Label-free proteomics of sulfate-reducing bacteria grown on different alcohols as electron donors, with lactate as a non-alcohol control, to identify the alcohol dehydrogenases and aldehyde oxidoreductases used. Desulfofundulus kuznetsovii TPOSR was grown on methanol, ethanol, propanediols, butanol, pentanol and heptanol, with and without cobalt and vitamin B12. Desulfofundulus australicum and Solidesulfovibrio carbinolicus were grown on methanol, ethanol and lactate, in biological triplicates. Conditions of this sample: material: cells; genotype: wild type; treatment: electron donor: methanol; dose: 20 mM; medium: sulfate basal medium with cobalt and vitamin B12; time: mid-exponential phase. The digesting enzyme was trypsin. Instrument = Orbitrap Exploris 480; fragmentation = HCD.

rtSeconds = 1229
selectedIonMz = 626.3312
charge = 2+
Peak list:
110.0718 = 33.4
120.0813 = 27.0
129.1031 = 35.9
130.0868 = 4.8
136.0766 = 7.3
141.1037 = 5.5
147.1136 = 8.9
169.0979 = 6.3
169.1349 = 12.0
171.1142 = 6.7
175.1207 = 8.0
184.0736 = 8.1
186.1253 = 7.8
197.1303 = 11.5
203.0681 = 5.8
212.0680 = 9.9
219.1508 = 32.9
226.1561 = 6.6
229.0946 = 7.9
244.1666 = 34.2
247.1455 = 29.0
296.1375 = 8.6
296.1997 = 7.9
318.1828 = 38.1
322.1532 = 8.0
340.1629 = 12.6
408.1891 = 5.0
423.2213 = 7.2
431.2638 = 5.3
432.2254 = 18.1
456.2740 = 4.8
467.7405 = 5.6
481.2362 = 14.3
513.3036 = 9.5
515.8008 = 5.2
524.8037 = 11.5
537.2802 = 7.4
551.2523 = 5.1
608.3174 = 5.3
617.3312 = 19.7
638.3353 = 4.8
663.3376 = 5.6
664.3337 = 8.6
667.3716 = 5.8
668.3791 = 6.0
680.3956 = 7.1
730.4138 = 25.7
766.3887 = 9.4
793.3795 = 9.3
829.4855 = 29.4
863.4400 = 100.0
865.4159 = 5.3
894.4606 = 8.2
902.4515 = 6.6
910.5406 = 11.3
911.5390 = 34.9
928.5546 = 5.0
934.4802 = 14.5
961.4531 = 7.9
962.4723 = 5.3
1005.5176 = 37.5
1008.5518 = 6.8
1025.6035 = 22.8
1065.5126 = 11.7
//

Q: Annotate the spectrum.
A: F immonium = 120.0813 | Y immonium = 136.0766 | int. AP-CO = 141.1037 | int. AP = 169.0979 | int. VA = 171.1142 | y1 = 175.1207 | a2 = 219.1508 | b2 = 247.1455 | b3 = 318.1828 | y9-H2O^2+ = 423.2213 | y9^2+ = 432.2254 | y10^2+ = 467.7405 | y5 = 537.2802 | y6 = 608.3174 | prec-H2O^2+ = 617.3312 | y8 = 766.3887 | y9 = 863.4400 | y10 = 934.4802 | y11 = 1005.5176

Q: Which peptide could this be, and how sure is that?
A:
- FVAAPGTAYAAGR (0.99)

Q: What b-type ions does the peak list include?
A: b2 and b3.